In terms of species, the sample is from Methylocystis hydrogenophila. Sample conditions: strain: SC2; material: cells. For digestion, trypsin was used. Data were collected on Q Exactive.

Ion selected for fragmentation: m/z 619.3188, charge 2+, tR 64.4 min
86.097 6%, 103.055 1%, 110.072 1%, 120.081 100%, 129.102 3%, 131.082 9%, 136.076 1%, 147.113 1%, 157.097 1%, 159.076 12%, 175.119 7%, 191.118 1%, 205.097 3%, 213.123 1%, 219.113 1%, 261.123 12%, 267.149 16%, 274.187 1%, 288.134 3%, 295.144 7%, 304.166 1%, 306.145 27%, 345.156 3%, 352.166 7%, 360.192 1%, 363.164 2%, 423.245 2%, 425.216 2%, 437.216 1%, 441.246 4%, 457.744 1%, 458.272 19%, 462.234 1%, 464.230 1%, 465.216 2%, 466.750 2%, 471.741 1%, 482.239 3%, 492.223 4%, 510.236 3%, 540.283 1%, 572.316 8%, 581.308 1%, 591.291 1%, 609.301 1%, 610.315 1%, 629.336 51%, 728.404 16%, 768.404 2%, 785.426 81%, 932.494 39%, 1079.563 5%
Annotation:
y1+ +R	175.119
y2+ +V	274.187
y4+ +PS	458.272
y5+ +N	572.316
y6+ +G	629.336
y7+ +V	728.404
y8+ +G	785.426
y9+ +F	932.494
y9++	466.750
y10+ +F	1079.563
y10++	540.283
b2+ +SA	159.076
b3+ +F	306.145
b5+ +FG	510.236
b6+ +V	609.301
y4-NH3+	441.246
y8-NH3+	768.404
y9-H2O++	457.744
b3-H2O+	288.134
b5-H2O+	492.223
b6-H2O+	591.291
a2+	131.082
a5+	482.239
a6+	581.308
prec-H2O++	610.315
internal-GV-CO	129.102
internal-GV	157.097
internal-AF-CO	191.118
internal-FG	205.097
internal-AF	219.113
internal-FF-CO	267.149
internal-FF	295.144
internal-FGV	304.166
internal-FFG	352.166
F immonium	120.081
Candidates, best first: {"SAFFGVGNPSVR": "99%"}
Modified residues: none; Molecular formula: C56H84N16O16; Monoisotopic mass: 1236.6251 Da; Mass error: -1.7 ppm; Share of listed intensity explained: 92%; Bonds covered: 9 of 11; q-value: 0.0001; Residues whose order the peaks leave open: S1-A2, P9-S10